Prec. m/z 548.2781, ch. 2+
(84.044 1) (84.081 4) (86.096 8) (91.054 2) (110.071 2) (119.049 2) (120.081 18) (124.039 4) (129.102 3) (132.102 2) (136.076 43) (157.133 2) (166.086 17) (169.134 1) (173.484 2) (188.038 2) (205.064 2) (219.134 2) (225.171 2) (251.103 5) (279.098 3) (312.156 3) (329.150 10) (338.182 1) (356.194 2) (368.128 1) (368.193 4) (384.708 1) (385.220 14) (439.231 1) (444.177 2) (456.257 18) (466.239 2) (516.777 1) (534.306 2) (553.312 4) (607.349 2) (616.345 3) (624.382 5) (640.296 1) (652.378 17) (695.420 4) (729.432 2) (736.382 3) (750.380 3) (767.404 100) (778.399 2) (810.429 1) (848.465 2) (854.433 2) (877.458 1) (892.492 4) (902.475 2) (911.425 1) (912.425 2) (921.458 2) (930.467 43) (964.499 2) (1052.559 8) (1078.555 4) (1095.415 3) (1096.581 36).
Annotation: 166.086 [y1] | 329.150 [y2] | 444.177 [y3] | 640.296 [y5] | 385.220 [b3] | 456.257 [b4] | 553.312 [b5] | 652.378 [b6] | 767.404 [b7] | 930.467 [b8] | 368.193 [b3-NH3] | 439.231 [b4-NH3] | 750.380 [b7-NH3] | 624.382 [a6] | 902.475 [a8] | 251.103 [internal DY-CO] | 279.098 [internal DY] | 312.156 [internal PVD] | 86.096 [Imm-L/I] | 120.081 [Imm-F] | 136.076 [Imm-Y]
What it could be: {"RLDAPVDYF": "99%"}
PTMs: none | Protein: General transcription factor 3C polypeptide 5 (GTF3C5, Q9Y5Q8) | Protein positions: 175-183 | Protein's organism: Homo sapiens | Precursor neutral mass: 1094.542 Da

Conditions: The sample material stems from Homo sapiens. Sample conditions: run type: fraction series; strain: SK-N-MC expressing HLA-A*02:01; material: cells; health: Ewing sarcoma; treatment: untreated; extract: HLA class I peptides (bb7.2 immunoprecipitation); fraction: 5. The peptides were not produced by a protease digestion step. The instrument in this experiment was Orbitrap Fusion.